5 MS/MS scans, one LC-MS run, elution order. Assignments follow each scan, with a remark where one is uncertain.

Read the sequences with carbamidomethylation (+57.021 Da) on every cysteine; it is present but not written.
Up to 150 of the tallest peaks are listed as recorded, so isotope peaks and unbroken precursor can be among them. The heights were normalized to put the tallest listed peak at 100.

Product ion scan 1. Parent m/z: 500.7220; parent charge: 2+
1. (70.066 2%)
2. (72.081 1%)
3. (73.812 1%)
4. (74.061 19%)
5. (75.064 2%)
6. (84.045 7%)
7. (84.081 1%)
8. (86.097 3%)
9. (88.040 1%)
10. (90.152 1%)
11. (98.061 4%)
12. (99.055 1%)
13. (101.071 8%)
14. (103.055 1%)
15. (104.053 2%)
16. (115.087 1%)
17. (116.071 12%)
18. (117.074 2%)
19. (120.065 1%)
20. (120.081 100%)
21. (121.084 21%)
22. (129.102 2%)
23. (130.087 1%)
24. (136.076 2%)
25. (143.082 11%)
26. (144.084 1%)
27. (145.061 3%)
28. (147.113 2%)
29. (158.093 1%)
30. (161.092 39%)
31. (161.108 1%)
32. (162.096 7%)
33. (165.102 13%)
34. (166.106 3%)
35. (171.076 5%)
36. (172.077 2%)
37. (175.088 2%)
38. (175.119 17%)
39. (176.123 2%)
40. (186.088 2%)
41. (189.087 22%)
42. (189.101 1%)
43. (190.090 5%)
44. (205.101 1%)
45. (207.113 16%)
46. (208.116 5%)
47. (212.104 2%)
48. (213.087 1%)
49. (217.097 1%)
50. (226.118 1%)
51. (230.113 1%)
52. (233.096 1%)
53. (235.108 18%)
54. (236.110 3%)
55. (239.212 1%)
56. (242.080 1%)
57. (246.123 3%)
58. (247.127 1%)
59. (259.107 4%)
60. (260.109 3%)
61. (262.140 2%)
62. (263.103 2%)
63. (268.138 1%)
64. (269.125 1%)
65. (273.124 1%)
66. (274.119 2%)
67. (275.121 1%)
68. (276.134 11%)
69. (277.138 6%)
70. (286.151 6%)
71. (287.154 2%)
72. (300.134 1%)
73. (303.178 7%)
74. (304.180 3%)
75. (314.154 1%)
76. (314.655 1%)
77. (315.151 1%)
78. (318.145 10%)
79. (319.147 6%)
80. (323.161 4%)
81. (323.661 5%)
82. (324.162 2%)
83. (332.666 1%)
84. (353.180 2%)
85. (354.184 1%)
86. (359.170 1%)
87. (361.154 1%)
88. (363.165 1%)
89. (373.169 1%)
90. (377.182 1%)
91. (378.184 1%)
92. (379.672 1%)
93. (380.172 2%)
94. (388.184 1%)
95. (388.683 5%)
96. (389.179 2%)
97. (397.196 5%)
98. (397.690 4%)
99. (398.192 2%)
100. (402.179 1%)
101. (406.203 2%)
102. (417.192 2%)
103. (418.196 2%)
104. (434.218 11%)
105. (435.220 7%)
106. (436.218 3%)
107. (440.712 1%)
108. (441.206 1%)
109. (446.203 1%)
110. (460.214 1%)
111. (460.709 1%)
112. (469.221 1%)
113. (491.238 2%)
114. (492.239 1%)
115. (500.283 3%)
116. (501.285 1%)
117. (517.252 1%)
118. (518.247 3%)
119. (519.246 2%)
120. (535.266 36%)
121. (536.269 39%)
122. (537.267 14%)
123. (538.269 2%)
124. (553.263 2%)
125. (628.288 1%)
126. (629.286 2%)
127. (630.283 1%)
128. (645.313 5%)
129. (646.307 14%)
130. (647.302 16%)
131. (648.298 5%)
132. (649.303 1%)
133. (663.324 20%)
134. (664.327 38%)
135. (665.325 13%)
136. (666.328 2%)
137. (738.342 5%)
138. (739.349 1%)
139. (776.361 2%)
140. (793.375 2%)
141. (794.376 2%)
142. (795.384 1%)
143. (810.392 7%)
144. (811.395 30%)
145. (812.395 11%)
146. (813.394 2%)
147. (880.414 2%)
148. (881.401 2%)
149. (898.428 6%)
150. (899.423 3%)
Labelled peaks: none
Peptide: no peptide assigned

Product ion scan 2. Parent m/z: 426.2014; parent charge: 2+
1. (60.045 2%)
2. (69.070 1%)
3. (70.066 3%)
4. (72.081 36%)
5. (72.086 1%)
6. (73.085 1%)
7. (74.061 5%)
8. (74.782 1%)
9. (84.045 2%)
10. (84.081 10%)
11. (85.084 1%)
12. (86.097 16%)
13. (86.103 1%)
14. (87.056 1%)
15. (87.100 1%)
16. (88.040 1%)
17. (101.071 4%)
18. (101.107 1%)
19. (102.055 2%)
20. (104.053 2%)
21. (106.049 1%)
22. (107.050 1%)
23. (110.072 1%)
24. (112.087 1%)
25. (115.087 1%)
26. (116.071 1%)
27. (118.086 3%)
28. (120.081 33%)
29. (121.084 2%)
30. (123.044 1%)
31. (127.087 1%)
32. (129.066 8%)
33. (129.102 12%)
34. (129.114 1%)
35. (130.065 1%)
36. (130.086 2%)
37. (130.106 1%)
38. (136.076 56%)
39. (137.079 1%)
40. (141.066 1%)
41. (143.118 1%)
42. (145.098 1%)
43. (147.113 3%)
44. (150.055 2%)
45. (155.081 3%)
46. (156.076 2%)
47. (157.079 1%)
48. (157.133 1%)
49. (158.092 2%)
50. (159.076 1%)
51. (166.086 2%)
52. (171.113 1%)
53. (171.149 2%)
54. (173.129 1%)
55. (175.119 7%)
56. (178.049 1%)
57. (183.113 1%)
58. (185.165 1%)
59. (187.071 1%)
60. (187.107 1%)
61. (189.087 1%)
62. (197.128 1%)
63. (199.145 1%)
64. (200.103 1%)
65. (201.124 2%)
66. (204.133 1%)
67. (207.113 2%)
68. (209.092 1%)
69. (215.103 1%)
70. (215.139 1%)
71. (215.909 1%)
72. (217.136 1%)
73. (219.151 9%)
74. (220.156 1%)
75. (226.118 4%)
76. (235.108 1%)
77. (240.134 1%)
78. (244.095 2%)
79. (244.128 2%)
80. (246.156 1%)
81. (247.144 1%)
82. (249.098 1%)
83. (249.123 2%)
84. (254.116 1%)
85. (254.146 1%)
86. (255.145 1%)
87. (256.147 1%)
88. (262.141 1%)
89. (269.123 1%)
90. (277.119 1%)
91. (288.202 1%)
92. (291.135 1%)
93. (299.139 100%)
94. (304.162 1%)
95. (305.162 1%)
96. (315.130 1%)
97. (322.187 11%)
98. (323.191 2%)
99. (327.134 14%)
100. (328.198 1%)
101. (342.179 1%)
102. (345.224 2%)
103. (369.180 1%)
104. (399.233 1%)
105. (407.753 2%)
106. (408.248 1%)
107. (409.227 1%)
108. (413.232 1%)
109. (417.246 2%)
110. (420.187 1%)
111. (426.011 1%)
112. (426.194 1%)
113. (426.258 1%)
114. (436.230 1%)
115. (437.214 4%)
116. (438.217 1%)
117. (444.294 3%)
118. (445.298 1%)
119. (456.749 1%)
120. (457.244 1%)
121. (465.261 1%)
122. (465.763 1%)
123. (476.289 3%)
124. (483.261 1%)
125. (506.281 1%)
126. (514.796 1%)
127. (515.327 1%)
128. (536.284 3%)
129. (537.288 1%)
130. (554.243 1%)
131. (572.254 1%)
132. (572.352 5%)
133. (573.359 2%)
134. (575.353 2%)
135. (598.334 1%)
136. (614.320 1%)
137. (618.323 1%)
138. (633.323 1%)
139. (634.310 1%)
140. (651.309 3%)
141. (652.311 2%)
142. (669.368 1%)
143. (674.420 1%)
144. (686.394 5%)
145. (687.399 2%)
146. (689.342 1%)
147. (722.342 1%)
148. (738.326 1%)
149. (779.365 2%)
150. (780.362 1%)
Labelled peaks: none
Peptide: unknown

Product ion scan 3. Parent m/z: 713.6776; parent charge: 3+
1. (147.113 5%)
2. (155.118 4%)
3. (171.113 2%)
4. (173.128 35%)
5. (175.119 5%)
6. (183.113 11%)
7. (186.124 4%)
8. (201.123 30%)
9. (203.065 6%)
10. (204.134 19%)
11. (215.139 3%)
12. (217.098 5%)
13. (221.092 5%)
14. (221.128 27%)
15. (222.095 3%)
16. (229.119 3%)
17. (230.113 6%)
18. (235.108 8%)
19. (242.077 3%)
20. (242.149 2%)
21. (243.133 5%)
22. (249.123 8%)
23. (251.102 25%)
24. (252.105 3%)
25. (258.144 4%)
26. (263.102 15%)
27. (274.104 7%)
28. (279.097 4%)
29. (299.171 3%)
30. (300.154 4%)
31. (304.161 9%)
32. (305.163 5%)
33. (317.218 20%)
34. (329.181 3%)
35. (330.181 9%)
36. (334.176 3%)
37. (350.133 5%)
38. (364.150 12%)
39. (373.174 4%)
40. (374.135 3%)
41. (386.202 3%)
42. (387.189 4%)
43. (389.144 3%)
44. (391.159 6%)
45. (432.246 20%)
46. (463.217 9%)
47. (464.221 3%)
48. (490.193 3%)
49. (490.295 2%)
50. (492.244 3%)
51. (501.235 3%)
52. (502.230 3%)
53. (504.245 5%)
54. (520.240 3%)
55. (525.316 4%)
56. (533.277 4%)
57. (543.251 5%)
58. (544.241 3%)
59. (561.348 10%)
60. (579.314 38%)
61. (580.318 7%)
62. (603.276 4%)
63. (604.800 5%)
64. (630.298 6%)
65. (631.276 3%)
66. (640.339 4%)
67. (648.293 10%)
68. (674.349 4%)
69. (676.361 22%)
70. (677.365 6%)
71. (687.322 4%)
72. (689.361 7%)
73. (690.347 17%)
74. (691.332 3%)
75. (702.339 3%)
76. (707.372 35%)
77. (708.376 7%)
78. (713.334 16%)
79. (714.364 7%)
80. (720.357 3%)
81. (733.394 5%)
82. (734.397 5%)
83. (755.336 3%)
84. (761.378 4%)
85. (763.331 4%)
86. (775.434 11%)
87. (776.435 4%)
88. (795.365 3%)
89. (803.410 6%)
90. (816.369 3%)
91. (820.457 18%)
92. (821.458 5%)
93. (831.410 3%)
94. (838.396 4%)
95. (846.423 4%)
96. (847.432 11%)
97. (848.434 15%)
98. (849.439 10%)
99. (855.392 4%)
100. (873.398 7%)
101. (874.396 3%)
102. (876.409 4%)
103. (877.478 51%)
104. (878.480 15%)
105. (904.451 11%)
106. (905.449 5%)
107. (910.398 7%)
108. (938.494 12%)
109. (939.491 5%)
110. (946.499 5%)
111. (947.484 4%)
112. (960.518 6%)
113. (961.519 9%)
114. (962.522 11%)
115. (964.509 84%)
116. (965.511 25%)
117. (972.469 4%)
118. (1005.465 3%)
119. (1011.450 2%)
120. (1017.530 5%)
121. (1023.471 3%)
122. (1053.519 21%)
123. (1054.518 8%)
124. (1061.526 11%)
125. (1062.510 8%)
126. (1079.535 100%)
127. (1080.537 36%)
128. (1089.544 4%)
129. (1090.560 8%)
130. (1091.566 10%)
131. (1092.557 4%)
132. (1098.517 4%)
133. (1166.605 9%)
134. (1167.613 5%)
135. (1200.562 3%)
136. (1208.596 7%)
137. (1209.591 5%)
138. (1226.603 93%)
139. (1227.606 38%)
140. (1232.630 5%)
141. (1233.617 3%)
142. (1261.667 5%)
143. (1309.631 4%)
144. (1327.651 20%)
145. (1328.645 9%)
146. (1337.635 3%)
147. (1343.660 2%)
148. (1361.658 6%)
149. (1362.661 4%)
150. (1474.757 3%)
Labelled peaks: y1 = 147.113, y5 = 525.316, y6 = 640.339, y7 = 803.410, y8 = 904.451, y9 = 1017.530, y11 = 1232.630, y12 = 1361.658, y13 = 1474.757, b2 = 279.097, y2-NH3 = 201.123, y12-H2O = 1343.660, a2 = 251.102, a2 M+1 = 252.105, y8 M+1 = 905.449, y12 M+1 = 1362.661
Peptide: DYSDALIENTLTYDGHIAK (probable, 90%)
Elemental formula: C94H143N23O34 | Order not fixed by the main ion series: D1-Y2, S3-L6, N9-T10, G15-A18
Looks chimeric with: VTFDSGLQFDLGK (2+), giving y2 = 204.134, y3 = 317.218, y4 = 432.246, b4 = 463.217, y5 = 579.314, y6 = 707.372, b7 = 720.357, y7 = 820.457, y8 = 877.478, y9 = 964.509, y10 = 1079.535, y11 = 1226.603, y12 = 1327.651

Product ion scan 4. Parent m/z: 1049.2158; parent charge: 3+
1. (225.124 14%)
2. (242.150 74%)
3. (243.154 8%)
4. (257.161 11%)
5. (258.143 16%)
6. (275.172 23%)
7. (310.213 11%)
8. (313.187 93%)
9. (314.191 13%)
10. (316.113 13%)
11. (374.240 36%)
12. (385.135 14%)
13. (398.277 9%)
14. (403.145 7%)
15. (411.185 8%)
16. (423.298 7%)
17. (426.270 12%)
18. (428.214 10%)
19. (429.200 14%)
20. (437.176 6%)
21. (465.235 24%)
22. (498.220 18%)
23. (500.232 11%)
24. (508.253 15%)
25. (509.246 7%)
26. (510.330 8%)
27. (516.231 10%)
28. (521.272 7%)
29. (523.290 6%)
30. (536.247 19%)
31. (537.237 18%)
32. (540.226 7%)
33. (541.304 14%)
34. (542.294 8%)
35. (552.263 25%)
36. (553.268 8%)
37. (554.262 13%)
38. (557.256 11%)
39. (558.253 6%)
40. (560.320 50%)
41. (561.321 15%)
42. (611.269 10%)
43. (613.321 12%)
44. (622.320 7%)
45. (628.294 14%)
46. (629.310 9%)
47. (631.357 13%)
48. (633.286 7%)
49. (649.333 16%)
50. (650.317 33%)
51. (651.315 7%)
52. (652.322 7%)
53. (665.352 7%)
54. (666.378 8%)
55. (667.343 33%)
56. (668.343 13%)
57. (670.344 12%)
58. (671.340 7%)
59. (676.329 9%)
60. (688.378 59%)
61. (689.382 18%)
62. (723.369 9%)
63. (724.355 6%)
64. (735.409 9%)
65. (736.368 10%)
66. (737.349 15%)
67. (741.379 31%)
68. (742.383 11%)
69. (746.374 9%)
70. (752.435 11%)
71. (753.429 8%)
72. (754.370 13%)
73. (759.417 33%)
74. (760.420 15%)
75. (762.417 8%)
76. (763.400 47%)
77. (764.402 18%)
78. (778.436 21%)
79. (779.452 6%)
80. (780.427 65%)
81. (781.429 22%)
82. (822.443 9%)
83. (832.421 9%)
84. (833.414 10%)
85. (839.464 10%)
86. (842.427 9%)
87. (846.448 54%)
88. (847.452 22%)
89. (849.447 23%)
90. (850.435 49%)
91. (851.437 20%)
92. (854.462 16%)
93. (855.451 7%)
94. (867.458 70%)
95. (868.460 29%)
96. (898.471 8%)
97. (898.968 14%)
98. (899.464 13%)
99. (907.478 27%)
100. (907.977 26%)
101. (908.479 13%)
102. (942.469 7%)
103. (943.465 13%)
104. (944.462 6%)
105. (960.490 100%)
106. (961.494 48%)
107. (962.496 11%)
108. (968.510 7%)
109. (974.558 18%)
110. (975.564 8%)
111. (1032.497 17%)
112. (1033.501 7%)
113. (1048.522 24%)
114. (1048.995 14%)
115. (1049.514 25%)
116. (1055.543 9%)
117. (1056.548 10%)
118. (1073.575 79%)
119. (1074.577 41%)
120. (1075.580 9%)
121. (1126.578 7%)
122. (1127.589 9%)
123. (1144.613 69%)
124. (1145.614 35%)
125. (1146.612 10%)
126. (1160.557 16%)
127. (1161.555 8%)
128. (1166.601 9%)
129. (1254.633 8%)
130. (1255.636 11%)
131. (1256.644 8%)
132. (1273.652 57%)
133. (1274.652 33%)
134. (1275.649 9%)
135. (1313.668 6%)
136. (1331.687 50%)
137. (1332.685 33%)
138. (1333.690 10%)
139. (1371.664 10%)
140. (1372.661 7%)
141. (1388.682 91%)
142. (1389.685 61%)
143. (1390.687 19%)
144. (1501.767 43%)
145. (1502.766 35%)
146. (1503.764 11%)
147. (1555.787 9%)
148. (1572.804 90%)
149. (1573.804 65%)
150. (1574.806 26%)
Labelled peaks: none
Peptide: no peptide assigned

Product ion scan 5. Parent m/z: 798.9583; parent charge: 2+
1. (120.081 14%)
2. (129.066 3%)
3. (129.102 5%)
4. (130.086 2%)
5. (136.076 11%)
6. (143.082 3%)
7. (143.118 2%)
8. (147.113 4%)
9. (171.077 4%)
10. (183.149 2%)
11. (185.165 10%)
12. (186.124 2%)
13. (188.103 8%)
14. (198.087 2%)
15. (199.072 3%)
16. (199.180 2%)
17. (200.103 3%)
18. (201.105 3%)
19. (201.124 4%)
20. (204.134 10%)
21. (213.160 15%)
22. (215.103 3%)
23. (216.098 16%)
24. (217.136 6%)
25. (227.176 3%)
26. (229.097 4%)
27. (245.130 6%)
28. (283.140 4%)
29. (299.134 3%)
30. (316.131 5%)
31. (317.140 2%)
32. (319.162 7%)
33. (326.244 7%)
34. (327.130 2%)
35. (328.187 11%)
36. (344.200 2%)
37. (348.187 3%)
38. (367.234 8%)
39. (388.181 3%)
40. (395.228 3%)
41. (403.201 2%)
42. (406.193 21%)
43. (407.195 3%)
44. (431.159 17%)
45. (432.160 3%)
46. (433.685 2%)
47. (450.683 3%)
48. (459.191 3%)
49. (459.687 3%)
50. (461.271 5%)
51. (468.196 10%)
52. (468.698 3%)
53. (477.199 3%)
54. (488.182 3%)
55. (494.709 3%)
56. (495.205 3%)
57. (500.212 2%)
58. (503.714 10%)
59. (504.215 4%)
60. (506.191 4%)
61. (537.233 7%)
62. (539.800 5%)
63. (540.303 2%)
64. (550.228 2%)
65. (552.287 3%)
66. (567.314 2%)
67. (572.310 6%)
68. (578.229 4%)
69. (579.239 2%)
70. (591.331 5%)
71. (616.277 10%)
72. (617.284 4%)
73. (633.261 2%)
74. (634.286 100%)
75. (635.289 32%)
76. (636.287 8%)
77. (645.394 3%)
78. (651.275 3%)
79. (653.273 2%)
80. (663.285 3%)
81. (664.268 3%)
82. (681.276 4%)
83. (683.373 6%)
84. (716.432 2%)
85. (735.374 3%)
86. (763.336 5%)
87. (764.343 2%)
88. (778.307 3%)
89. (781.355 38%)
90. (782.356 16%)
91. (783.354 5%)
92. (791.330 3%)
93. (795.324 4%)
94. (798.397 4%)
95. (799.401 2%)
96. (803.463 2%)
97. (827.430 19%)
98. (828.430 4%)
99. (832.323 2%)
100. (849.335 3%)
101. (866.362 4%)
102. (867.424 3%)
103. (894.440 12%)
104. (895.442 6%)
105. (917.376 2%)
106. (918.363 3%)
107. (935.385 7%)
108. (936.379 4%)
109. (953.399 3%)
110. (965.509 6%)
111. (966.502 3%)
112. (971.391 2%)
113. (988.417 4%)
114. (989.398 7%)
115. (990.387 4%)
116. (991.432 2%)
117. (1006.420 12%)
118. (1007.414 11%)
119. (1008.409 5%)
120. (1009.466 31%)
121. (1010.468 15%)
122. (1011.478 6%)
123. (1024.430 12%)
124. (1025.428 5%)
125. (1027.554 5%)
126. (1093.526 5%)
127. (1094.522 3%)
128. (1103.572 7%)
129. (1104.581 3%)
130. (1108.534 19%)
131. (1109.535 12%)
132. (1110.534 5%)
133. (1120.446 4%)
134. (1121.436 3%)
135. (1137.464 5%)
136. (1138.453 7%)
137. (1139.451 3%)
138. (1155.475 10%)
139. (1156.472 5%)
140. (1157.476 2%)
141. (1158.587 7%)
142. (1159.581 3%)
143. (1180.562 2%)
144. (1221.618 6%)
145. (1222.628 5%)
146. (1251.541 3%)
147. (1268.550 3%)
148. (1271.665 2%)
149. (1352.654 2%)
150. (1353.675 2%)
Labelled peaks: y1 = 147.113, y5 = 567.314, y7 = 827.430, y9 = 1027.554, y10 = 1158.587, y11 = 1271.665, b2 = 213.160, b3 = 326.244, y1-H2O = 129.102, y1-NH3 = 130.086, a2 = 185.165, imm(Y) = 136.076, y7 M+1 = 828.430, y10 M+1 = 1159.581
Peptide: VLLIMSIPYYGSIK (likely, 80%)
Looks chimeric with: TPSIGNLPANLASAFSANGFDENTSAAILNSK (4+), giving y3 = 348.187, y4 = 461.271, y6 = 645.394, b7 = 683.373, y7 = 716.432, y8 = 803.463, b10 = 965.509

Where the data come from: Origin (species): Segatella baroniae B14. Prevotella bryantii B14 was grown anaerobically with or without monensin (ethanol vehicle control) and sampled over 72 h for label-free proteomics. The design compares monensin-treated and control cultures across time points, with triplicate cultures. The sample: strain: B14; material: cells; medium: M2-B. Enzymatic digestion was performed using trypsin. Recorded with HCD fragmentation (instrument: Q Exactive HF).